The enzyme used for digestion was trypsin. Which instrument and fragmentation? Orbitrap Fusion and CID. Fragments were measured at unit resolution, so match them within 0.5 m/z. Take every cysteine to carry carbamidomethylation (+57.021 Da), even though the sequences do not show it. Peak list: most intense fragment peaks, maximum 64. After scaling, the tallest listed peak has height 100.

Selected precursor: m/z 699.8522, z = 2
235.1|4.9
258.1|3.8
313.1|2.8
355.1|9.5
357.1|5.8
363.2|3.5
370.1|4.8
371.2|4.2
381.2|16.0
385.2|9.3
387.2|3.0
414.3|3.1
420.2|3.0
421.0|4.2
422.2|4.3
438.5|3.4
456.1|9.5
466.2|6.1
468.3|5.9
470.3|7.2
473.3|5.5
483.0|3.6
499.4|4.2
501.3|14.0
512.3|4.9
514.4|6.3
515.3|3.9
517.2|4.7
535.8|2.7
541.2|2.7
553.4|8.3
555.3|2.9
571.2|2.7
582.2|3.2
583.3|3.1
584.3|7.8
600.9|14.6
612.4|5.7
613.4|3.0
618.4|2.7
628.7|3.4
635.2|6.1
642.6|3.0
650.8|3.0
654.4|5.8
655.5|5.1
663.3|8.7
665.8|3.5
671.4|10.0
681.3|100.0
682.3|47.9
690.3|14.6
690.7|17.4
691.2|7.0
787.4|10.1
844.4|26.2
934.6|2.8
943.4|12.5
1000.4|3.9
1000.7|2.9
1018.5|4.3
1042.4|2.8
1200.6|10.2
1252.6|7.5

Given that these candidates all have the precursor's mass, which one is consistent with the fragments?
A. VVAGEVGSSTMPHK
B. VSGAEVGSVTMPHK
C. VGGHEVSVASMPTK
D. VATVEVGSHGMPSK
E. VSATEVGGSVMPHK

VVAGEVGSSTMPHK, choice A. Matching b and y ions: 14 for A, 5 for B, 2 for C, 4 for D and 7 for E.

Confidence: almost certain, 99%
Peak labels:
m/z 381.2: y3
m/z 512.3: y4
m/z 787.4: y7
m/z 844.4: y8
m/z 943.4: y9
m/z 1200.6: y12
m/z 600.9: y12(2+)
m/z 456.1: b5
m/z 555.3: b6
m/z 612.4: b7
m/z 1018.5: b11
m/z 1252.6: b13
m/z 363.2: y3-H2O
m/z 385.2: y7-H2O(2+)
m/z 681.3: b8-H2O
m/z 1000.4: b11-H2O
m/z 584.3: a7
m/z 671.4: a8
m/z 690.7: prec-H2O(2+)
m/z 682.3: b8-H2O M+1